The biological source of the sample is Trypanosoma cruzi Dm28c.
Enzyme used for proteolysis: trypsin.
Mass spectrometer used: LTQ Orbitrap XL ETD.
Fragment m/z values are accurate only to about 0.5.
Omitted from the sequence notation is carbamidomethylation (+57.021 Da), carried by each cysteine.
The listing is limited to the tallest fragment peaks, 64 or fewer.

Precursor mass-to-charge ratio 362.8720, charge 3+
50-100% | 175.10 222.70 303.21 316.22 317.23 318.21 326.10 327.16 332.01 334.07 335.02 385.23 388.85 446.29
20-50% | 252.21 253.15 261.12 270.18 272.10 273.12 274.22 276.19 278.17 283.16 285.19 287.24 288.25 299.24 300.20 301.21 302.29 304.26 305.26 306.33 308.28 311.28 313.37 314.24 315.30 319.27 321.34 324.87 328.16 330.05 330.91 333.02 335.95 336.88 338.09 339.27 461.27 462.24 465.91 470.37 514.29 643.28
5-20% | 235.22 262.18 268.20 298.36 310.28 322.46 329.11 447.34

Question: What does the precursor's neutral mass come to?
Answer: The expression (m/z − 1.00728) × 3 evaluates to 1085.594 Da.

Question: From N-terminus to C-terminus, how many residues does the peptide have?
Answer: 8 residues long.

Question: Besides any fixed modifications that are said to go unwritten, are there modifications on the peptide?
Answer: No.

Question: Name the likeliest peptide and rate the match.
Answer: RLDEELRR
Probability: 0.99

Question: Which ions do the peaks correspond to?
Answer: y1 at 175.10; b2-H2O at 252.21; b2-NH3 at 253.15; b2 at 270.18; y4 2+ at 287.24; b3 at 385.23; y7 2+ at 465.91; b4 at 514.29; b5 at 643.28

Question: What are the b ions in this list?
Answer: b2, b3, b4 and b5.